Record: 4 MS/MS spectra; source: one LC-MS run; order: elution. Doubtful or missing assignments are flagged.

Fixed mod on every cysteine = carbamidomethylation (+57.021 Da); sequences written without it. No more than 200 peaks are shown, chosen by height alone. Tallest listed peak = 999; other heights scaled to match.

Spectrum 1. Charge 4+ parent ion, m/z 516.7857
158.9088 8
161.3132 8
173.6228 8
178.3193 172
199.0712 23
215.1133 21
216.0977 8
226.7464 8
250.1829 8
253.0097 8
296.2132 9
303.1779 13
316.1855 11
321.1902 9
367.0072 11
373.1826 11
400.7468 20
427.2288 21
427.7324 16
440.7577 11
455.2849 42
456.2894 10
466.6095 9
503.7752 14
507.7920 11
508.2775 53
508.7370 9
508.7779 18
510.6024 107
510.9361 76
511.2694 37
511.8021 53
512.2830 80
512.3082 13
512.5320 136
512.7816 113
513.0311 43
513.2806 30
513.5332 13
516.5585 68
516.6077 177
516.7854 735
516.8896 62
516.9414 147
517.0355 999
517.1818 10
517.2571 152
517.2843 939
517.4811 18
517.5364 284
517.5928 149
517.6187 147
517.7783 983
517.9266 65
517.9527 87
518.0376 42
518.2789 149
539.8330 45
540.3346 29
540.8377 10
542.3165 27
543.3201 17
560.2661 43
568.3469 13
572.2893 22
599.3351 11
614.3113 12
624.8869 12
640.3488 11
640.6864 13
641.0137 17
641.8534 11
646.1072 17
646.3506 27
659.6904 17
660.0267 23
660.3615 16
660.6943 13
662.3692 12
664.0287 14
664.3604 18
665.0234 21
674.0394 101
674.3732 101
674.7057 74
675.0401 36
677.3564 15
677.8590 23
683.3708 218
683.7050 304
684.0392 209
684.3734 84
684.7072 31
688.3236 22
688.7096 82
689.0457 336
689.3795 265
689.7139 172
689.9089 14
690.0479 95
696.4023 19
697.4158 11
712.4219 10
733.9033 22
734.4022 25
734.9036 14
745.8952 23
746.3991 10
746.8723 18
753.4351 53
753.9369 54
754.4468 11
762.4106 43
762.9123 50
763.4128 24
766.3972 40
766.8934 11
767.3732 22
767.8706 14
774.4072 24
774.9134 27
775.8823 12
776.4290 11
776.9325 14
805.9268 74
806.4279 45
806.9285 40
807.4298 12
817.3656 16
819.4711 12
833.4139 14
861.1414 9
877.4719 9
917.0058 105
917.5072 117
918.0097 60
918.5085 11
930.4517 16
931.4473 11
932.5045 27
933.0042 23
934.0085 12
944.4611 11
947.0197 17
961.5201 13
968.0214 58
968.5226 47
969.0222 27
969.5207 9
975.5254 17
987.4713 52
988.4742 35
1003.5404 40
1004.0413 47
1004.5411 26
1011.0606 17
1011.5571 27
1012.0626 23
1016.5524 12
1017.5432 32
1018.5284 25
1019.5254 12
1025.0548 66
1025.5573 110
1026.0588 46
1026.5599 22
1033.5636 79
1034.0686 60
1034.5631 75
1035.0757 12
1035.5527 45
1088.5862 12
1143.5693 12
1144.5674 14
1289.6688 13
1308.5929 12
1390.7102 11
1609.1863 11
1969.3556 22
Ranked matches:
1) QSTPEQELGRLPLGSRPAK [0.99]
Marked peaks:
199.0712 b2-NH3
216.0977 b2
455.2849 z4
456.2894 z4+H
512.2830 p-H2O++++
512.5320 p-NH3++++
512.7816 p-NH3++++ M+1
513.0311 p-NH3++++ M+2
513.2806 p-NH3++++ M+3
516.7854 p++++
517.0355 p++++ M+1
517.2843 p++++ M+2
517.5364 p++++ M+3
539.8330 z10++
540.3346 z10++ M+1
540.8377 z10++ M+2
542.3165 z5
543.3201 z5+H
560.2661 c5
568.3469 z11++
572.2893 c10++
599.3351 z6
624.8869 z12++
688.7096 p+++
697.4158 y13++
712.4219 z7
733.9033 c13++
734.4022 c13++ M+1
734.9036 c13++ M+2
753.4351 z14++
753.9369 z14++ M+1
762.4106 c14++
762.9123 c14++ M+1
763.4128 c14++ M+2
805.9268 c15++
806.4279 c15++ M+1
806.9285 c15++ M+2
807.4298 c15++ M+3
817.3656 c7
917.0058 z17++
917.5072 z17++ M+1
918.0097 z17++ M+2
918.5085 z17++ M+3
930.4517 c8
931.4473 c8 M+1
932.5045 c17++
933.0042 c17++ M+1
968.0214 c18++
968.5226 c18++ M+1
969.0222 c18++ M+2
969.5207 c18++ M+3
987.4713 c9
988.4742 c9 M+1
1143.5693 c10
1144.5674 c10 M+1

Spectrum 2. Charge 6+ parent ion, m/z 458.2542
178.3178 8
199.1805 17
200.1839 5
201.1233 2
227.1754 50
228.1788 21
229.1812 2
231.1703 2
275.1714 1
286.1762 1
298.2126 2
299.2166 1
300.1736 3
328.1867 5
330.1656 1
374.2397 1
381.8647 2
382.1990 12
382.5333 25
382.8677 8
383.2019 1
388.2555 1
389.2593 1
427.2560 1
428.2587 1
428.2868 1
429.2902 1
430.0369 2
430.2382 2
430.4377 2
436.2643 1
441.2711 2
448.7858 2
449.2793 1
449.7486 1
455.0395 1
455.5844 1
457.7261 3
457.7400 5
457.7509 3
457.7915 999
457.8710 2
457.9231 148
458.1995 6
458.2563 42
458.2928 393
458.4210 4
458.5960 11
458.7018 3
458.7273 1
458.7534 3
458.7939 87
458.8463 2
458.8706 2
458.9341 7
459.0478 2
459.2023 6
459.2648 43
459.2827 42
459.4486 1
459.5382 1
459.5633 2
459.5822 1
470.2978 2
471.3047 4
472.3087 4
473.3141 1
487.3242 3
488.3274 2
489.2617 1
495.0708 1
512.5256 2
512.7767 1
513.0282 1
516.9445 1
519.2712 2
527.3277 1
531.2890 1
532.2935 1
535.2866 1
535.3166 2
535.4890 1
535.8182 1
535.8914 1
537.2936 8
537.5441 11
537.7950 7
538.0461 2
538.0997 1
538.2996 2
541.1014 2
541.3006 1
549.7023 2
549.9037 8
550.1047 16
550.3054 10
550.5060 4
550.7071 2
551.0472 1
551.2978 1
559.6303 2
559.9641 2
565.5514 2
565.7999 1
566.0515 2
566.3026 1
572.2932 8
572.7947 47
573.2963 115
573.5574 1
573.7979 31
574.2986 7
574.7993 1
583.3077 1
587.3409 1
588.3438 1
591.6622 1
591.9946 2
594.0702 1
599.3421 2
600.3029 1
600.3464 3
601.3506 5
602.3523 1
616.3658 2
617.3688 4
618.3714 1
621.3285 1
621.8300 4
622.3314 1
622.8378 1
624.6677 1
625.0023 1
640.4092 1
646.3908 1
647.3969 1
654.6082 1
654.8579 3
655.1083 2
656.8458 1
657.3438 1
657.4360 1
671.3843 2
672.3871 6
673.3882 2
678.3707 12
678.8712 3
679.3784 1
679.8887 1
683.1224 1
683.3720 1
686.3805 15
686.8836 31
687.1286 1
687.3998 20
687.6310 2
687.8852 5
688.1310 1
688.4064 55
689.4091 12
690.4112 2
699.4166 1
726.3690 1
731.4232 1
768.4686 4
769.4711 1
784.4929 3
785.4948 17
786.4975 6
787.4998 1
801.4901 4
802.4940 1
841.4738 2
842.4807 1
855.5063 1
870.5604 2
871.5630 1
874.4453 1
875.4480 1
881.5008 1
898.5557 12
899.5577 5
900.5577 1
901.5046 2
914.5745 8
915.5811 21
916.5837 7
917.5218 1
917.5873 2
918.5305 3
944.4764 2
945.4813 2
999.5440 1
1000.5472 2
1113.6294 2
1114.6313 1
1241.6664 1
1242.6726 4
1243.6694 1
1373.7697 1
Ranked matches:
1) KLDLEPIDKQVPNAGHHHLLVDQK [0.60]
Marked peaks:
275.1714 y2
300.1736 b5++
374.2397 c3
458.2563 p^6
458.4210 p^6 M+1
470.2978 b4
487.3242 c4
488.3274 c4 M+1
489.2617 y4
516.9445 z14+++
535.3166 c9++
535.8182 c9++ M+1
549.7023 p^5
559.6303 z15+++
559.9641 z15+++ M+1
587.3409 z5+H
588.3438 z5+H M+1
591.6622 c16+++
591.9946 c16+++ M+1
599.3421 b5
602.3523 y5
616.3658 c5
699.4166 z6

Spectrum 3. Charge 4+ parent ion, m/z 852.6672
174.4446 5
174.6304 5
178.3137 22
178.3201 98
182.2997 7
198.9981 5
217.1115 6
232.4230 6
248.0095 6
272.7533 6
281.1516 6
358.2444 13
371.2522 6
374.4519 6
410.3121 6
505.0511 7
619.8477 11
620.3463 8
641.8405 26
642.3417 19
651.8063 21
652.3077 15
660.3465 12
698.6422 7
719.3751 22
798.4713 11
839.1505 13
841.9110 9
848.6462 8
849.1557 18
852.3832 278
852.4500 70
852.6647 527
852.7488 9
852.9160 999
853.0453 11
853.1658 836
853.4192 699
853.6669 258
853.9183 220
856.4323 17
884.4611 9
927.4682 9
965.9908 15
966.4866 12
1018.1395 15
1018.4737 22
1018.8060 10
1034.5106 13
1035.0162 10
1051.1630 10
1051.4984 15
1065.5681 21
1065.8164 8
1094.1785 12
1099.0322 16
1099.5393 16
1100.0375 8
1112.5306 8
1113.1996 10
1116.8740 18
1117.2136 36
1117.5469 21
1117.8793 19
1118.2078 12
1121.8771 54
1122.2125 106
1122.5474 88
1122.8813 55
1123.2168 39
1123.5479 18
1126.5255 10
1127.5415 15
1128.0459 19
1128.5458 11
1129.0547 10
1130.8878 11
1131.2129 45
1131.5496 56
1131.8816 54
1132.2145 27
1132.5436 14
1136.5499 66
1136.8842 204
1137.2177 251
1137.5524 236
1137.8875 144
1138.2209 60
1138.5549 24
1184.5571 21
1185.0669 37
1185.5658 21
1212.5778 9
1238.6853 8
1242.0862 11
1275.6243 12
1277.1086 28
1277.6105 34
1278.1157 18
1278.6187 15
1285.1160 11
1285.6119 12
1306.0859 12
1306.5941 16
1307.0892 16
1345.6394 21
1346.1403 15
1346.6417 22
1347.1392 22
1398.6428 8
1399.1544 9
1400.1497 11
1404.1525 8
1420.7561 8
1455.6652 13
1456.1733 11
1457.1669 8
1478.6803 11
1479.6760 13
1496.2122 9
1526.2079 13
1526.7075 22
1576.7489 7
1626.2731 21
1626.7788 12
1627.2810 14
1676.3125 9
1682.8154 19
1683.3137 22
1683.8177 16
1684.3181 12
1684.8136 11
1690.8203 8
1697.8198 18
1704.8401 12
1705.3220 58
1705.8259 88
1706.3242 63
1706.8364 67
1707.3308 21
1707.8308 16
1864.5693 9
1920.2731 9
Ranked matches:
1) IQVM[Oxidation]VDHANNGEHYDQLIAADNEKGNQIVR [0.90]
Marked peaks:
358.2444 c3
371.2522 z3
719.3751 c6
798.4713 z7
852.6647 p++++
852.9160 p++++ M+1
853.1658 p++++ M+2
853.4192 p++++ M+3
856.4323 c7
884.4611 z16++
927.4682 c8
965.9908 z17++
966.4866 z17++ M+1
1034.5106 z18++
1035.0162 z18++ M+1
1051.1630 c28+++
1051.4984 c28+++ M+1
1099.0322 z19++
1099.5393 z19++ M+1
1100.0375 z19++ M+2
1131.5496 b11-CH4SO
1132.5436 b11-CH4SO M+1
1136.5499 p+++
1136.8842 p+++ M+1
1137.2177 p+++ M+2
1137.5524 p+++ M+3
1184.5571 c21++
1185.0669 c21++ M+1
1185.5658 c21++ M+2
1212.5778 c11
1277.1086 z23++
1277.6105 z23++ M+1
1278.1157 z23++ M+2
1278.6187 z23++ M+3
1285.1160 y23++
1285.6119 y23++ M+1
1306.0859 c23++
1306.5941 c23++ M+1
1307.0892 c23++ M+2
1345.6394 z24++
1346.1403 z24++ M+1
1346.6417 z24++ M+2
1347.1392 z24++ M+3
1398.6428 c25++
1399.1544 c25++ M+1
1455.6652 c26++
1456.1733 c26++ M+1
1478.6803 c13
1479.6760 c13 M+1
1526.2079 z27++
1526.7075 z27++ M+1

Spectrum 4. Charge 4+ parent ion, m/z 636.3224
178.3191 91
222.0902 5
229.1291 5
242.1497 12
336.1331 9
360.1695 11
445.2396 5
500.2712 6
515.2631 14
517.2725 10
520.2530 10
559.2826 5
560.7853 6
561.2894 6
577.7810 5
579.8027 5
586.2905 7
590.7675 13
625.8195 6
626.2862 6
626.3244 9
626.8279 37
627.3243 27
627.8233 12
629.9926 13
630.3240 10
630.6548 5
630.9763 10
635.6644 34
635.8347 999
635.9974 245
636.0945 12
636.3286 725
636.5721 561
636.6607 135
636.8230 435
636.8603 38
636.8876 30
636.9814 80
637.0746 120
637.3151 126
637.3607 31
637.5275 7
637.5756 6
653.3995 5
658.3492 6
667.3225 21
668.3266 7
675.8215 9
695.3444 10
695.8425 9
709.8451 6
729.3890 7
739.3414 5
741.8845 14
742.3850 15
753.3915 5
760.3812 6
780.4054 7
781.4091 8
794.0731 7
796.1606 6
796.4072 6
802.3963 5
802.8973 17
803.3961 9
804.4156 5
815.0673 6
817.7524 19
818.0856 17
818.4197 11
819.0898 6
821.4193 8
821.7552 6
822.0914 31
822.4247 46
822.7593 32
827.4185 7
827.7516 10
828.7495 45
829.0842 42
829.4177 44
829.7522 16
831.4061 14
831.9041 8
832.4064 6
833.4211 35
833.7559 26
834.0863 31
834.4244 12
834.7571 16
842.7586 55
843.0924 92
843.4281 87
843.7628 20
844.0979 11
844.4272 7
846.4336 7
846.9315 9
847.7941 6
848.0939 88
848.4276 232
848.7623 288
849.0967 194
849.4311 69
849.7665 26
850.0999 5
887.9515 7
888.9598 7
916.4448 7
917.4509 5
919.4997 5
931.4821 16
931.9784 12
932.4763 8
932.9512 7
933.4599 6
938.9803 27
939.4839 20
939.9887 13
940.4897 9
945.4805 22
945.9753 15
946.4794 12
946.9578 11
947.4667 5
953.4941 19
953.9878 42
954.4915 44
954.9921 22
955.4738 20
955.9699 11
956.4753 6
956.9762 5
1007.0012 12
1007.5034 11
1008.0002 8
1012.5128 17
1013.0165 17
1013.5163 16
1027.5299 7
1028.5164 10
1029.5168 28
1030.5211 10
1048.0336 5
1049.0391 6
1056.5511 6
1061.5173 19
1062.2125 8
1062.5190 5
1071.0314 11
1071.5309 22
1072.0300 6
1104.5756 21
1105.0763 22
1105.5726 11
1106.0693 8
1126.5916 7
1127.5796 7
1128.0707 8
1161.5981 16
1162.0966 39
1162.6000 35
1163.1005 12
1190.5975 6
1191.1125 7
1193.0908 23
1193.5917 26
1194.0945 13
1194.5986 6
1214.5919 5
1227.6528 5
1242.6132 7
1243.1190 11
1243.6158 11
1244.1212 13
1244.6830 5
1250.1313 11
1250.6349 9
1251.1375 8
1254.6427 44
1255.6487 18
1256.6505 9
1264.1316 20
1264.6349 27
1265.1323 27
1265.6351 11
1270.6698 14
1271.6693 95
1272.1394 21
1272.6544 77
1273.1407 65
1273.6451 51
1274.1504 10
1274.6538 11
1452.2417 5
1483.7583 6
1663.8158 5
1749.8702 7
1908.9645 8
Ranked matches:
1) M[Oxidation]GNLAFLGSHSVNGVSGLHTQLMR [0.99]
Marked peaks:
222.0902 c2
336.1331 c3
520.2530 c5
626.3244 z18+++
667.3225 c6
668.3266 c6 M+1
709.8451 c14++
741.8845 z14++
742.3850 z14++ M+1
780.4054 c7
781.4091 c7 M+1
802.3963 b8-H2O
802.8973 c16++
803.3961 c16++ M+1
848.0939 p+++
848.4276 p+++ M+1
848.7623 p+++ M+2
849.0967 p+++ M+3
887.9515 c18++
938.9803 z18++
939.4839 z18++ M+1
939.9887 z18++ M+2
940.4897 z18++ M+3
1007.0012 c20++
1007.5034 c20++ M+1
1008.0002 c20++ M+2
1012.5128 z19++
1013.0165 z19++ M+1
1013.5163 z19++ M+2
1027.5299 z9+H
1048.0336 z20++
1061.5173 c10
1062.5190 c10 M+1
1071.0314 c21++
1071.5309 c21++ M+1
1072.0300 c21++ M+2
1104.5756 z21++
1105.0763 z21++ M+1
1105.5726 z21++ M+2
1106.0693 z21++ M+3
1127.5796 c22++
1161.5981 z22++
1162.0966 z22++ M+1
1162.6000 z22++ M+2
1163.1005 z22++ M+3
1193.0908 c23++
1193.5917 c23++ M+1
1194.0945 c23++ M+2
1194.5986 c23++ M+3
1483.7583 z14+H

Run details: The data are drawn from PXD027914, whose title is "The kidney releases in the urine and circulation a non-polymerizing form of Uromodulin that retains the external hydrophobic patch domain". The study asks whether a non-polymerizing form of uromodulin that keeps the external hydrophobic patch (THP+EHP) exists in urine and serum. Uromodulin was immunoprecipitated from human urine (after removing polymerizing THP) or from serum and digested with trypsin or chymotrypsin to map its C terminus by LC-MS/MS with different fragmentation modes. Sample details: organism: Homo sapiens; method: Orbitrap Fusion Lumos, trypsin digest, EThcD. The enzyme used for digestion was trypsin. Frag. method: EThcD.